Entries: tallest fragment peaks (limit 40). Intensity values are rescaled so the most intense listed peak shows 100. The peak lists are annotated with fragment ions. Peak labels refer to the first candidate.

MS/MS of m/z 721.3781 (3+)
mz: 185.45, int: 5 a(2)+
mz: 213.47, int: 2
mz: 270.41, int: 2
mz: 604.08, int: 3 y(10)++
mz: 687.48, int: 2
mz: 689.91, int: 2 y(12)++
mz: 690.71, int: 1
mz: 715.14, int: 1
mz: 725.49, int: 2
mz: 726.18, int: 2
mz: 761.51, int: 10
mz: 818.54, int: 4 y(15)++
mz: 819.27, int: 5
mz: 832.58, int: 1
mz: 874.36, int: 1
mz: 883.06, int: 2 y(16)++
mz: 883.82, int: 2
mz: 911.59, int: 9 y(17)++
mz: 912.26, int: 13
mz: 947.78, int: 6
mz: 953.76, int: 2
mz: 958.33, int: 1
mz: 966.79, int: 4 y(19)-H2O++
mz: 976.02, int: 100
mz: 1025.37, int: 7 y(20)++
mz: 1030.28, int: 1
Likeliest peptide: LVGAGEDAAGDRAFTLTLQTR
Reliability: 99%
Modified residues: none
Elemental formula: C92H152N28O32
Mass error: -0.1 ppm
Matched intensity: 19%
Order not shown by the fragments: V2-A4, D7-A9, G10-D11, R12-R21

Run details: Experimental condition: run type: fraction series; organism: Candidatus Nanohaloarchaeum antarcticus with Halorubrum lacusprofundi (enrichment co-culture); material: cells (whole cell protein extract); extract: SDS-PAGE gel slice, in-gel trypsin digest; fraction: gel slice 52-95 kDa. The proteins underwent trypsin digestion. MS instrument: Orbitrap Fusion Lumos. Expect fragment mass errors of up to 0.5 m/z.